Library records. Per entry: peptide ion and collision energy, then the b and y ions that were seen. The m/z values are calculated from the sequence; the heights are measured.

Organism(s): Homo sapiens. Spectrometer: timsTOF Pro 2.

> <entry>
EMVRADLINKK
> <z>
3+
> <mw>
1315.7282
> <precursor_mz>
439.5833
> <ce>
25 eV
mass/charge	Intensity [%]	annotation
389.251	54	y3
479.296	53	y8++
502.335	100	y4
528.830	58	y9++
585.819	41	b10++
594.350	51	y10++
615.419	79	y5
702.324	38	b6
730.446	43	y6
801.483	34	y7
815.408	37	b7

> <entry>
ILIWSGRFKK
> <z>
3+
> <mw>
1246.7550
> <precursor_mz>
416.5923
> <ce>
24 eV
mass/charge	Intensity [%]	annotation
227.175	71	b2
275.208	52	y2
454.759	66	y7++
487.285	49	b8++
511.301	84	y8++
567.843	68	y9++
635.399	48	y5
722.431	39	y6
908.510	100	y7
1021.594	42	y8

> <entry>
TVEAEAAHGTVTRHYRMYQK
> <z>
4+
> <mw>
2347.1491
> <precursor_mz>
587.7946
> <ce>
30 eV
mass/charge	Intensity [%]	annotation
285.141	42	y4++
330.166	57	b3
530.246	45	b5
584.286	60	b12++
641.827	38	y9++
691.362	52	y10++
725.376	30	y5
770.396	28	y12++
838.926	15	y13++
866.400	36	b9
874.444	37	y14++
909.963	59	y15++
967.448	14	b10
974.484	26	y16++
1010.003	100	y17++
1074.524	36	y18++

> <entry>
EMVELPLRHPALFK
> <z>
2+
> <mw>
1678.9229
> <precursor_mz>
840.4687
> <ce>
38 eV
mass/charge	Intensity [%]	annotation
294.181	68	y2
360.159	41	b3
478.302	79	y4
489.201	100	b4
575.355	49	y5
602.285	68	b5
712.414	35	y6
812.422	71	b7
868.515	53	y7
1078.652	51	y9
1105.582	65	b9
1320.779	28	y11
1386.756	31	b12

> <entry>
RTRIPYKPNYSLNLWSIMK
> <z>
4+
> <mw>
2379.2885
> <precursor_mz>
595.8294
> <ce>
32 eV
mass/charge	Intensity [%]	annotation
389.220	70	y6++
391.237	44	y3
394.232	63	b6++
414.257	78	b3
478.269	41	y4
502.784	54	y8++
563.828	60	b9++
627.831	68	y10++
645.359	52	b10++
664.349	70	y5
688.875	60	b11++
733.379	59	y12++
745.417	46	b12++
777.433	46	y6
802.439	100	b13++
858.981	52	b14++
891.476	24	y7
1004.560	62	y8
1091.592	28	y9

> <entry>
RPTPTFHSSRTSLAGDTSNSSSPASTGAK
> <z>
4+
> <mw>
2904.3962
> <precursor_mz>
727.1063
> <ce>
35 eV
mass/charge	Intensity [%]	annotation
463.251	58	y5
503.744	74	y11++
534.288	36	y6
631.341	41	y7
678.344	88	b12++
718.373	67	y8
805.405	55	y9
856.429	88	b16++
892.437	88	y10
1007.490	100	b19++
1093.512	22	y12
1094.522	40	b21++
1167.602	39	b10

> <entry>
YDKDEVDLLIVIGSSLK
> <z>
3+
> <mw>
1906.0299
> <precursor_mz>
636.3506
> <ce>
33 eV
mass/charge	Intensity [%]	annotation
347.229	42	y3
433.182	74	b7++
434.261	48	y4
489.724	44	b8++
491.282	59	y5
546.266	70	b9++
604.366	56	y6
652.343	74	b11++
703.435	62	y7
750.330	14	b6
780.911	60	b14++
816.519	100	y8
865.357	82	b7
929.603	59	y9
978.441	27	b8
1091.526	68	b9
1204.610	8	b10

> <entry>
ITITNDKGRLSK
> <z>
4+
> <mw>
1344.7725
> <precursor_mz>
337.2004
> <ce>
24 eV
mass/charge	Intensity [%]	annotation
344.727	46	y6++
402.240	66	y7++
459.262	62	y8++
509.786	100	y9++
560.352	42	y5
566.328	50	y10++
658.341	28	b6
688.446	71	y6
803.473	49	y7
917.516	20	y8
1018.564	29	y9

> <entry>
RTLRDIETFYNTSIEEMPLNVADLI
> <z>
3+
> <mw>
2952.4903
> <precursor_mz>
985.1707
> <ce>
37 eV
mass/charge	Intensity [%]	annotation
245.186	45	y2
321.688	20	b5++
360.213	36	y3
371.240	9	b3
378.230	7	b6++
431.250	12	y4
442.751	16	b7++
493.275	18	b8++
527.341	3	b4
530.318	18	y5
566.809	34	b9++
642.368	5	b5
644.361	37	y6
648.341	25	b10++
705.362	29	b11++
755.886	11	b12++
757.445	6	y7
799.402	31	b13++
854.498	71	y8
855.944	61	b14++
884.495	7	b7
920.465	38	b15++
984.987	64	b16++
985.539	21	y9
985.543	16	b8
1050.507	100	b17++
1099.033	6	b18++
1114.581	8	y10
1155.575	23	b19++
1212.597	45	b20++
1243.624	20	y11
1262.131	41	b21++
1297.650	21	b22++
1348.678	3	y23++
1355.163	79	b23++
1356.708	10	y12
1411.705	29	b24++
1443.740	4	y13
1544.788	5	y14
1658.831	7	y15

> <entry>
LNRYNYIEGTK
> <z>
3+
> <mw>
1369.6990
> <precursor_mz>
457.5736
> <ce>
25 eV
mass/charge	Intensity [%]	annotation
248.160	21	y2
305.182	42	y3
331.174	24	b5++
355.690	6	y6++
384.235	9	b3
412.706	22	b6++
412.711	32	y7++
434.225	100	y4
547.299	54	b4
547.309	88	y5
572.293	50	y9++
612.804	18	b10++
629.315	70	y10++
661.342	44	b5
710.372	45	y6
824.405	42	b6
824.415	59	y7
937.489	10	b7
987.478	24	y8
1066.532	2	b8
1123.553	4	b9

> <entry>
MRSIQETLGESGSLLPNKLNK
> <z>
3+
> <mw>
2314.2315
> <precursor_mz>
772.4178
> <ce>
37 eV
mass/charge	Intensity [%]	annotation
357.219	6	y6++
373.187	47	b6++
374.240	62	y3
423.711	27	b7++
480.253	55	b8++
513.819	20	y9++
585.846	49	y11++
616.324	15	b5
678.878	52	y13++
688.827	68	b13++
713.430	84	y6
745.366	58	b6
745.369	54	b14++
801.911	54	b15++
826.515	24	y7
846.414	70	b7
850.438	100	b16++
939.599	42	y8
959.498	55	b8
1016.519	27	b9
1028.049	56	b19++
1083.652	37	y10
1085.070	47	b20++
1145.562	27	b10
1170.684	17	y11
1356.748	29	y13
1376.647	14	b13
1489.732	26	b14

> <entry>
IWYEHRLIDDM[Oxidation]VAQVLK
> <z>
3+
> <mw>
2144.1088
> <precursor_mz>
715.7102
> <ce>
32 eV
mass/charge	Intensity [%]	annotation
300.171	48	b2
463.234	52	b3
499.764	75	b7++
558.361	49	y5
657.429	24	y6
804.465	45	y7
841.948	51	y14++
893.933	59	b14++
919.492	45	y8
923.480	100	y15++
943.467	36	b15++
1034.519	20	y9

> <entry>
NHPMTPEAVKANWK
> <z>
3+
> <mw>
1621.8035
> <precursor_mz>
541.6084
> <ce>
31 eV
mass/charge	Intensity [%]	annotation
224.121	46	y3++
252.109	54	b2
333.192	33	y2
373.221	52	y6++
408.740	57	y7++
439.695	38	b8++
447.235	38	y3
473.261	61	y8++
480.202	56	b4
489.229	22	b9++
518.272	100	y4
521.788	65	y9++
572.311	53	y10++
581.250	36	b5
637.832	44	y11++
645.817	65	b12++
646.367	85	y5
686.358	96	y12++
745.436	50	y6
807.345	46	b7
816.473	70	y7
878.383	46	b8
945.515	18	y8
977.451	62	b9
1042.568	73	y9
1105.546	20	b10
1143.616	25	y10
1274.656	16	y11

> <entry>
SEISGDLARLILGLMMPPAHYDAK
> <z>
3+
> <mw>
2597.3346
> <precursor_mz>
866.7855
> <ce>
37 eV
mass/charge	Intensity [%]	annotation
217.082	27	b2
330.166	27	b3
352.672	3	y6++
417.198	21	b4
449.725	31	y8++
474.219	31	b5
496.240	38	y4
515.245	30	y9++
521.780	39	b10++
578.322	31	b11++
580.765	36	y10++
589.246	19	b6
634.864	32	b12++
637.307	17	y11++
663.375	38	b13++
665.818	15	y12++
702.330	23	b7
719.917	80	b14++
722.360	32	y13++
785.437	41	b15++
801.389	37	y7
850.957	25	b16++
898.442	100	y8
899.484	23	b17++
929.469	9	b9
949.013	25	y17++
1005.555	38	y18++
1029.482	17	y9
1042.553	6	b10
1052.058	20	b20++
1063.068	24	y19++
1091.579	20	y20++
1135.095	22	y21++
1155.637	18	b11
1160.523	25	y10
1191.103	16	b22++
1191.637	62	y22++
1268.721	15	b12
1273.607	13	y11
1325.742	16	b13
1330.628	46	y12
1438.826	9	b14
1443.712	8	y13
1569.867	13	b15